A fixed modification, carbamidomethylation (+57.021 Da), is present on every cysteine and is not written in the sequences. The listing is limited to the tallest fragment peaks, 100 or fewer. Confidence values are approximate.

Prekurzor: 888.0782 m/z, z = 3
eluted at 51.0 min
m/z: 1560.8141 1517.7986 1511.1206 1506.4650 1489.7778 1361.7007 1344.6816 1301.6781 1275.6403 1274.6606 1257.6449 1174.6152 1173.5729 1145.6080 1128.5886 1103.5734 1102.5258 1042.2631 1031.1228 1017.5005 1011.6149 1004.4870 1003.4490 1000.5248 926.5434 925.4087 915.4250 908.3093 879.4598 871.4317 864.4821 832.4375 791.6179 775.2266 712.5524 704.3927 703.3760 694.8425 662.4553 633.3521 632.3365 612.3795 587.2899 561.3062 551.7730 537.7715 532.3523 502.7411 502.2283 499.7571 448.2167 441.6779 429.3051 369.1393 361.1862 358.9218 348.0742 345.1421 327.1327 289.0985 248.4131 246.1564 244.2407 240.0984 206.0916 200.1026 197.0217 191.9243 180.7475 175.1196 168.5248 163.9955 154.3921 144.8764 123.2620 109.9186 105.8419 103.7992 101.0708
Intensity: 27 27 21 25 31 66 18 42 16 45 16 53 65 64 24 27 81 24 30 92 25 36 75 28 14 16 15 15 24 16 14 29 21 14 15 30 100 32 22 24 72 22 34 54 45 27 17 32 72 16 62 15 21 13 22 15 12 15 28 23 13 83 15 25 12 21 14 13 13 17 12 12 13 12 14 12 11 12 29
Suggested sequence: CQN[+0.9840]SKLEAAVAQSEQQGEAALSDAR, fairly confident, 95%
Modifications: deamidation on N3; Calculated monoisotopic mass: 2661.2300 Da; Precursor error: -6.5 ppm; Backbone bonds with an ion: 12 of 24; Precursor neutral mass: 2661.213 Da; Order not fixed by the main ion series: C1-Q2, N3-A9, Q12-Q15, Q16-E18
Identified fragments:
101.07  immonium Q
175.12  y1
246.16  y2
289.10  b2
327.13  int. QSE-H2O
345.14  int. QSE
361.19  y3
448.22  y4
502.23  b9^2
551.77  b10^2
561.31  y5
587.29  b11^2
632.34  y6
703.38  y7
871.43  y9-H2O
1003.45  b9
1017.50  y10
1102.53  b10
1173.57  b11

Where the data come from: The biological material was derived from Homo sapiens. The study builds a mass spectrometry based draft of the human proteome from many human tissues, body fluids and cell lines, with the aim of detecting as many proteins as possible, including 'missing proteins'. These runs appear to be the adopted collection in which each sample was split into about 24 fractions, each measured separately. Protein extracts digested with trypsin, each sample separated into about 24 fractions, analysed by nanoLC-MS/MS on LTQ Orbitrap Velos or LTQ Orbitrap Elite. Digestion: trypsin. Fragmentation technique: HCD.